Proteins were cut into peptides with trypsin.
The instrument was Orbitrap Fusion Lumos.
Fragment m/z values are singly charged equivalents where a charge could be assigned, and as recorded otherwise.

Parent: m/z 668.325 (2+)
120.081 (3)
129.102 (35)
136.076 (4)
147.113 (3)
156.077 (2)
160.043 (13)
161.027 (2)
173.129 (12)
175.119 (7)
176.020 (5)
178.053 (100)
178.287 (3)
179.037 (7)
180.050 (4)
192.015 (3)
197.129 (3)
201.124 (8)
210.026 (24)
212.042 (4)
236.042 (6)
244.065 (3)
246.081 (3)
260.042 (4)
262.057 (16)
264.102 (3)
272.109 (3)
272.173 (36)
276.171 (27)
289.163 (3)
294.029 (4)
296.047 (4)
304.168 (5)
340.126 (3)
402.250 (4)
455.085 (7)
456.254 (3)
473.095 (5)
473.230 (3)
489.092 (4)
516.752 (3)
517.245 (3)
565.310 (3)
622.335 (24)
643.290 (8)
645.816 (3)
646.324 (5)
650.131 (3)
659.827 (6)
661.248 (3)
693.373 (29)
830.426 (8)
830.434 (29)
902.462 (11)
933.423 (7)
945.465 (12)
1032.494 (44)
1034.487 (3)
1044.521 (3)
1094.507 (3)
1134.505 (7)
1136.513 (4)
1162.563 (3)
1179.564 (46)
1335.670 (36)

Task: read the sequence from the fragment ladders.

The precursor appears at m/z 668.325 with charge 2+; its neutral mass is 1334.635 Da.

y series read C-terminus first; origin at water plus a proton (19.018):
y1 175.119: +156.101 = R
y? 289.163: +114.044 = maybe N, or G + G
y? 402.250: +113.087 = L/I
y? 565.310: +163.060 = Y
y? 622.335: +57.025 = G
y? 693.373: +71.038 = A
y? 830.426: +137.053 = H
y? 945.465: +115.039 = D
y? 1032.494: +87.029 = S
y? 1179.564: +147.070 = F
Remainder from the last y ion to MH+: 156.08 = V with the terminal +57.02

b ions read from the N-terminal end; the starting point is a proton (1.007):
b2 304.168: +303.161 = a gap, perhaps F + R
b? 643.290: +339.122 = an unread stretch

Result: [Carbamidomethyl]-VFSDHAGYL(114.044 Da)R, incomplete where a mass is shown. L is written for L/I.

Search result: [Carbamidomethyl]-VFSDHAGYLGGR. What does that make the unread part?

GG accounts for the 114.044 gap (calc. 114.043).
Peptide mass: 1334.637 Da (calculated).

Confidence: very likely, 85%
Matched peaks: 120.08 -> F immonium; 129.10 -> a1; 136.08 -> Y immonium; 175.12 -> y1; 276.17 -> a2; 289.16 -> y3; 304.17 -> b2; 340.13 -> int. SDH; 402.25 -> y4; 473.23 -> y9 2+; 516.75 -> y10 2+; 565.31 -> y5; 622.34 -> y6; 643.29 -> b5; 659.83 -> precursor-NH3 2+; 693.37 -> y7; 830.43 -> y8; 945.47 -> y9; 1032.49 -> y10; 1179.56 -> y11